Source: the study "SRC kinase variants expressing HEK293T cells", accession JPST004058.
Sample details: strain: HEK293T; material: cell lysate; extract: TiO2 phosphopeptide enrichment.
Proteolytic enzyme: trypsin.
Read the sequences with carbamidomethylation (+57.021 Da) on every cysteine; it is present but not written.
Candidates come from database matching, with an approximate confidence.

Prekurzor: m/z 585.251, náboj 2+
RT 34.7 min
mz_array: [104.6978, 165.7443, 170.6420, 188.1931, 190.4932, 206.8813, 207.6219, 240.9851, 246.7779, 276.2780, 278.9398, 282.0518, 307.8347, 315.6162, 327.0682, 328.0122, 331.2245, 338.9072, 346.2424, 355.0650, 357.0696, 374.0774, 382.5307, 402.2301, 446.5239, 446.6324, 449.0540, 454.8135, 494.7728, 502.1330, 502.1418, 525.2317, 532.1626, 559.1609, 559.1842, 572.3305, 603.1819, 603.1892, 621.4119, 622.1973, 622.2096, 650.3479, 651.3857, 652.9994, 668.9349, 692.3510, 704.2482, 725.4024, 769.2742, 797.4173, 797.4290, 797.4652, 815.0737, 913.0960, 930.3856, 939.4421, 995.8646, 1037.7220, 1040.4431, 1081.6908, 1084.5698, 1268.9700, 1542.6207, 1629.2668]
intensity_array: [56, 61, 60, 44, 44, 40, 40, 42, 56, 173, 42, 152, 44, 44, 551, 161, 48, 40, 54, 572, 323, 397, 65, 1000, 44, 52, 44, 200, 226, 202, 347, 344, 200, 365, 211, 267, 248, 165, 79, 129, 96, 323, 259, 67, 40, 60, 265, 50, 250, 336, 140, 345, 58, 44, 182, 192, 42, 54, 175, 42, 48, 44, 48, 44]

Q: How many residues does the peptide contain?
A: A total of 9 residues.

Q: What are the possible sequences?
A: EY(ph)FTFPASK
Probability correct: 0.99

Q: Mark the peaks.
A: 355.0650 (b2-18), 402.2301 (y4), 502.1330 (b3-18), 603.1819 (b4-18), 650.3479 (y6), 797.4173 (y7), 1040.4431 (y8)

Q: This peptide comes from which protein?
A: Afadin (AFDN, P55196), residues 1229 to 1237.

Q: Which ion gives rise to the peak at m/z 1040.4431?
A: The m/z 1040.4431 peak is y8, meaning the last 8 residues (YFTFPASK), charge 1+.